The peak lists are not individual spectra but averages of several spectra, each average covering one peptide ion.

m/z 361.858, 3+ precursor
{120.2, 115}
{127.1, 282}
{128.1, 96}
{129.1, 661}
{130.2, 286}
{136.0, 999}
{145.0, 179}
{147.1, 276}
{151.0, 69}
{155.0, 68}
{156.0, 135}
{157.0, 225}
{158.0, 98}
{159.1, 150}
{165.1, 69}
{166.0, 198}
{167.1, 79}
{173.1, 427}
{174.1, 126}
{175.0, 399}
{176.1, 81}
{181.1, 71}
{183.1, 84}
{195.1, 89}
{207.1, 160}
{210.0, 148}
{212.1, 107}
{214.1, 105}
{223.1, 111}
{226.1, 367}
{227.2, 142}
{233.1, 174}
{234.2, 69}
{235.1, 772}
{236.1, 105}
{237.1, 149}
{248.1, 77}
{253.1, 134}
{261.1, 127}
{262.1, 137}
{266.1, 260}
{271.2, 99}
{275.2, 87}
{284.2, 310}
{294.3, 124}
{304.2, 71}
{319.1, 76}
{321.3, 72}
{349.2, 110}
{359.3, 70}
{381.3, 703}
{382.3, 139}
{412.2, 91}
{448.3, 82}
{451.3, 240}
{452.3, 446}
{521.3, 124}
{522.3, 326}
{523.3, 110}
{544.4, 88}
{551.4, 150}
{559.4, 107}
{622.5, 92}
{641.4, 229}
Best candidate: ATGVNPYPHK - 0.99
PTMs: none | Monoisotopic mass: 1082.5509 Da
Peak labels: 147.1 y1 | 284.2 y2 | 381.3 y3 | 544.4 y4 | 641.4 y5 | 321.3 y5 2+ | 173.1 b2 | 165.1 b4 2+ | 129.1 y1-H2O | 155.0 b2-H2O | 212.1 b3-H2O | 522.3 b6-H2O | 136.0 immonium Y | 382.3 y3 isotope | 523.3 b6-H2O isotope

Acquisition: The sample derives from Zea mays. Note that fragmentation was by HCD. MS2 resolution: low (0.5 m/z tolerance).